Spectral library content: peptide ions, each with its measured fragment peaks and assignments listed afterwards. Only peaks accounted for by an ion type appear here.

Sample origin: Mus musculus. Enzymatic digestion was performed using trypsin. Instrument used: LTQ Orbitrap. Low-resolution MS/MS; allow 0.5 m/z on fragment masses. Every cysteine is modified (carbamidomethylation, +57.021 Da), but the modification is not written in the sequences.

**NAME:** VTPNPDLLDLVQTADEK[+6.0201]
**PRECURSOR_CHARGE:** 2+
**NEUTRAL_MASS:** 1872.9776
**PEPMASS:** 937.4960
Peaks
282.25  1 "y2"
397.36  2 "y3"
569.40  3 "y5"
697.35  3 "y6"
828.58  2 "y15-H2O++"
837.50  100 "y15++"
888.15  4 "y16++"
928.74  4 "precursor-H2O++"
1024.66  4 "y9"
1137.64  3 "y10"
1177.72  3 "b11"
1462.66  10 "y13"
1592.92  2 "b15"
Match probability: 99%